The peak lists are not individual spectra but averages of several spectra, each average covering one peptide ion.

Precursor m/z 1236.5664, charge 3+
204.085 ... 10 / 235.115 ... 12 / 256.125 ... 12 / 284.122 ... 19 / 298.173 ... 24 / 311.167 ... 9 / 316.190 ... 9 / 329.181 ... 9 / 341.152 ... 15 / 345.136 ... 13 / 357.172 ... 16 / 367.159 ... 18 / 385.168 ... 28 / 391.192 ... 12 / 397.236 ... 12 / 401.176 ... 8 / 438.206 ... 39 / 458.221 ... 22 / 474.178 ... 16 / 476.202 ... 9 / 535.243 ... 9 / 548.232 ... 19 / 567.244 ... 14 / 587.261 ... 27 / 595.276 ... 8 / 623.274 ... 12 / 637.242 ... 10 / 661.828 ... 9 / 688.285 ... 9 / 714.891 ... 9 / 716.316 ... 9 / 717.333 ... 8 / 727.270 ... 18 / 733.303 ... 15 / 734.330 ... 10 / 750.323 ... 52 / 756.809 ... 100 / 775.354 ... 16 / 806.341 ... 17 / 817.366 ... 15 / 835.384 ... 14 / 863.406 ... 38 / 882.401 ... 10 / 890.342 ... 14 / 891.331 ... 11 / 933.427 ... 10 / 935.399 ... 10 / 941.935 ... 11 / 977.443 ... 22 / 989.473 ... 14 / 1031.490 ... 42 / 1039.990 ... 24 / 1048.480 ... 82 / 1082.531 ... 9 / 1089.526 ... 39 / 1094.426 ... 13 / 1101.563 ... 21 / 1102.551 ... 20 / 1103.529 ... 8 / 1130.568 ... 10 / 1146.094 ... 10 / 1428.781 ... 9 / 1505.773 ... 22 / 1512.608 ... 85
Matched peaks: 341.152 y3 | 438.206 y4 | 567.244 y5 | 727.270 y6 | 890.342 y7 | 1094.426 y9 | 1512.608 y13 | 756.809 y13++ | 806.341 y14++ | 329.181 b3 | 458.221 b4 | 587.261 b5 | 750.323 b6 | 863.406 b7 | 977.443 b8 | 1048.480 b9 | 311.167 b3-H2O | 733.303 b6-NH3 | 235.115 internal-PH | 256.125 internal-PGT | 284.122 internal-PGE | 298.173 internal-TVP | 345.136 internal-SQE | 385.168 internal-PGET | 391.192 internal-YLN | 474.178 internal-SQEE | 476.202 internal-PGTYG | 535.243 internal-EEYL | 548.232 internal-PGETY | 623.274 internal-PGTYGF | 891.331 y7 isotope
Proposed peptide: ISQEEYLNAPGETYSVTLTVPGTYGFYC[Carbamidomethyl]EPHQG (90%)
Elemental formula: C166H239N39O56S | Monoisotopic mass: 3706.6774 Da | Order not fixed by the main ion series: I1-Q3, P10-T19, P21-Y24, G25-F26, H31-G33

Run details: Sample origin: Zea mays. Fragmentation was carried out by CID.